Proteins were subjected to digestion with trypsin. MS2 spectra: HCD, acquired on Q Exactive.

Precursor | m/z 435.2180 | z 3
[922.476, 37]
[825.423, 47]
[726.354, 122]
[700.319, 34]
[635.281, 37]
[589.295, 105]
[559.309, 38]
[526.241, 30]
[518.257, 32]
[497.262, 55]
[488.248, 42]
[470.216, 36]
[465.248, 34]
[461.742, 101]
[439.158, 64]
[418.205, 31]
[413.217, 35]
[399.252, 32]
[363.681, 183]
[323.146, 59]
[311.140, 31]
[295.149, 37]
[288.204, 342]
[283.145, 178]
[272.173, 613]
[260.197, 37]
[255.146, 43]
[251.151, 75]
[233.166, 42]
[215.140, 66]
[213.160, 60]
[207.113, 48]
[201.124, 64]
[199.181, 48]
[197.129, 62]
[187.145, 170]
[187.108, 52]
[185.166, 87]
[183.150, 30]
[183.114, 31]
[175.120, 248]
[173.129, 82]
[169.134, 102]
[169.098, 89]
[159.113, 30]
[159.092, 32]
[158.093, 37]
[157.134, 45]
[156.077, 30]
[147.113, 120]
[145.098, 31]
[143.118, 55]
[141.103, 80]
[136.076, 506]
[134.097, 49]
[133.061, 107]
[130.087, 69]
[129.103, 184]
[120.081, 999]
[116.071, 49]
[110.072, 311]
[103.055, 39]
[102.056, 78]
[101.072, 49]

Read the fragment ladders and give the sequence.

Precursor m/z = 435.2180, charge = 3+, neutral mass = 1302.632 Da.

y ladder, read from the C-terminal end, beginning with water plus a proton (19.018):
y1 175.120: +156.102 = R
y2 288.204: +113.084 = L/I
y4 518.257: +230.053 = tentatively D + D
y5 589.295: +71.038 = A
y6 726.354: +137.059 = H
y7 825.423: +99.069 = V
y8 922.476: +97.053 = P
How far from the last y ion to MH+? 381.16 = a gap, left open

Putting the steps together: [381.16 Da]PVHA[230.053 Da]LR. This is not a full sequence. I and L are not distinguished.

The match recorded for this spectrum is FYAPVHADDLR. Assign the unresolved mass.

Gap 381.16 -> FYA (381.169)
Gap 230.053 -> DD (230.054)
The whole peptide comes to 1302.636 Da, against 1302.632 measured.

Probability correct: 90%
Peak labels: 110.072 Imm-H, 120.081 Imm-F, 136.076 Imm-Y, 141.103 int(AP-CO), 158.093 y1-NH3, 169.098 int(AP), 169.134 int(PV-CO), 175.120 y1, 197.129 int(PV), 283.145 a2, 288.204 y2, 295.149 y5++, 311.140 b2, 363.681 y6++, 413.217 y7++, 439.158 int(HADD), 461.742 y8++, 497.262 y9++, 518.257 y4, 589.295 y5, 635.281 int(PVHADD), 726.354 y6, 825.423 y7, 922.476 y8